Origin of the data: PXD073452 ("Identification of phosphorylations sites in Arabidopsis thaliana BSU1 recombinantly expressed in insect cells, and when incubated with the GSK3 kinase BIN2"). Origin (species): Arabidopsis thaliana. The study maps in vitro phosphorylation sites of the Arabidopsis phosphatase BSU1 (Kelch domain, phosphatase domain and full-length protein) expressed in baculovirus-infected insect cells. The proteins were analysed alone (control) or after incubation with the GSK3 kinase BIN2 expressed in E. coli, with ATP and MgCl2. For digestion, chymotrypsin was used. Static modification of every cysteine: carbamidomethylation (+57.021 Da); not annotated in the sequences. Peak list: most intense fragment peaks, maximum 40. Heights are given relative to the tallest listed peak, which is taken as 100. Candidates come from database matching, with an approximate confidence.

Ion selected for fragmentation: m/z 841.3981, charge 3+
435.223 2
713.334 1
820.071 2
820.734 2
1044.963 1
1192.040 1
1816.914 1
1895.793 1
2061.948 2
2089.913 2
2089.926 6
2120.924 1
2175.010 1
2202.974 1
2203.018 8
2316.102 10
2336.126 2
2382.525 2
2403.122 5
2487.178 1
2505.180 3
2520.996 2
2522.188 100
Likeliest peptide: ADDKEM[+15.9949]PAAVVDGHDQVTGHIIST
Chance of being right: 40%
Other contenders: another sequence or form (prob. 60%)
Observed mass: 2521.172 Da
Peak assignments:
* 2522.188 = precursor
* 2316.102 = b22
* 2203.018 = b21
* 2089.926 = b20
* 2403.122 = b23
* 820.071 = precursor-CH4SO^3
* 2336.126 = y22
* 2175.010 = a21
* 1816.914 = y18